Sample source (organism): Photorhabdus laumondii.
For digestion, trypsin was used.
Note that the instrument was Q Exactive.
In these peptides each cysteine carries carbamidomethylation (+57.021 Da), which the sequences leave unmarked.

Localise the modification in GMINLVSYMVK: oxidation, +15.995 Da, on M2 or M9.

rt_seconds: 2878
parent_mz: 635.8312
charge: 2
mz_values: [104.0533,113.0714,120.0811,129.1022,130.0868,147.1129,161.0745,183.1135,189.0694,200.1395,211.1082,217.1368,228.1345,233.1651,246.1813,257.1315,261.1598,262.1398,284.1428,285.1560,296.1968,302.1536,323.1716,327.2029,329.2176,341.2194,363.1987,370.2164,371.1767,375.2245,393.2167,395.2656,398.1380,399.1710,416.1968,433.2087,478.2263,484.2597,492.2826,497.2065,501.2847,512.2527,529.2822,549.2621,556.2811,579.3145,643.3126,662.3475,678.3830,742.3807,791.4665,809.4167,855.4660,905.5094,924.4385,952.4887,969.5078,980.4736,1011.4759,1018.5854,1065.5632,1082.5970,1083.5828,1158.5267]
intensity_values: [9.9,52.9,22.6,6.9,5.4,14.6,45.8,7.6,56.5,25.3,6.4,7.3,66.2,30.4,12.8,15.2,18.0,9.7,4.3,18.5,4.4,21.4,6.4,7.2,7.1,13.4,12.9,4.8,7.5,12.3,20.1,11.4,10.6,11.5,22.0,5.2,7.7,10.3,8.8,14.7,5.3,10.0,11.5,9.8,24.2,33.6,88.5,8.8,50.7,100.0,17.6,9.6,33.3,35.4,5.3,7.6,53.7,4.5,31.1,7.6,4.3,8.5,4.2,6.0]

M9, not M2, is consistent with b2 at 189.0694, y5 at 643.3126 and y6 at 742.3807. M9 is the modified position, so the peptide reads GMINLVSYM(ox)VK.

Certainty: confident, 99%
Peak assignments: 742.3807 y6, 643.3126 y5, 228.1345 int(IN), 189.0694 b2, 969.5078 y8, 678.3830 y6-64, 161.0745 a2, 905.5094 y8-64, 579.3145 y5-64, 855.4660 y7, 200.1395 int(IN-28), 556.2811 y4, 416.1968 b4, 302.1536 b3, 393.2167 y3, 791.4665 y7-64, 497.2065 int(VSYM(ox)), 147.1129 y1, 341.2194 int(INL), 246.1813 y2, 399.1710 b4-17, 529.2822 b5, 398.1380 int(SYM(ox)), 512.2527 b5-17, 104.0533 imm(M), 492.2826 y4-64, 1082.5970 y9, 1018.5854 y9-64, 952.4887 y8-17, 327.2029 int(NLV), 329.2176 y3-64, 129.1022 y1-18, 130.0868 y1-17, 501.2847 a5, 1065.5632 y9-17, 284.1428 b3-18, 1083.5828 y9 13C